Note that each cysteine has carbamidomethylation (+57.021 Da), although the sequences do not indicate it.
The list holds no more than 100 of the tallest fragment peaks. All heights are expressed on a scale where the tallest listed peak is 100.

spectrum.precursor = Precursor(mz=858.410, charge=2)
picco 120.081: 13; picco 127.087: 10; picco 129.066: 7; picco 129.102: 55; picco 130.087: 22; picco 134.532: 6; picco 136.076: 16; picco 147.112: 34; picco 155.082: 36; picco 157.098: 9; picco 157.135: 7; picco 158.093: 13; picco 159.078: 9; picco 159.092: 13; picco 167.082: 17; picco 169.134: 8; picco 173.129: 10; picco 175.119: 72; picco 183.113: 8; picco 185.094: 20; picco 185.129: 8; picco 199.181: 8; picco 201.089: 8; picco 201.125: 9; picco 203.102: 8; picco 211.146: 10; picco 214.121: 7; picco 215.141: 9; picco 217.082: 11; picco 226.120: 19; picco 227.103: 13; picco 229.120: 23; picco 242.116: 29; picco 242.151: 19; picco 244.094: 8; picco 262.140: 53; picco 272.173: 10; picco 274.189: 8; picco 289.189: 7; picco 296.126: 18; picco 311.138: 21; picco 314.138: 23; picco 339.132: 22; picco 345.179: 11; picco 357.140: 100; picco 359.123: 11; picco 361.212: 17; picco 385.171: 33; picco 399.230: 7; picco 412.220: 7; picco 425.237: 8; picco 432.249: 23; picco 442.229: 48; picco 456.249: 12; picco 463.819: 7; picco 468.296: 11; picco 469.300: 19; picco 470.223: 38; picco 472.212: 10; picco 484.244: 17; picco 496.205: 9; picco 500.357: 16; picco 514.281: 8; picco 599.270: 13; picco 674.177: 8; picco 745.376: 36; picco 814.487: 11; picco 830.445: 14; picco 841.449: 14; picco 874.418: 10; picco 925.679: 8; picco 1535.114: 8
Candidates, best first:
* PGSDLIQMEPSEAVDK, 0.99
Monoisotopic mass: 1714.8084 Da
Intensity explained: 51%
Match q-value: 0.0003
Peptide ends: one end was not made by the enzyme
Residues whose order the peaks leave open: P1-G2, I6-M8, P10-E12
Explained peaks: 357.14 -> b4, 129.10 -> y1-H2O, 262.14 -> y2, 442.23 -> a5, 470.22 -> b5, 745.38 -> y7, 155.08 -> b2, 147.11 -> y1, 385.17 -> PSEA internal, 242.12 -> b3, 314.14 -> EPS internal, 432.25 -> y4, 339.13 -> b4-H2O, 130.09 -> y1-NH3, 296.13 -> EPS-H2O internal, 361.21 -> y3, 484.24 -> PSEAV internal, 599.27 -> PSEAVD internal, 127.09 -> a2, 874.42 -> y8, 214.12 -> a3

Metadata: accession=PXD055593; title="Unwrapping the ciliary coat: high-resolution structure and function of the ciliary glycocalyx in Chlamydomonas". organism=Chlamydomonas reinhardtii. Sample details: strain: M32; genotype: wild type; material: isolated cilia. Digestion of the proteins employed trypsin. MS/MS on Q Exactive HF, fragmentation by HCD.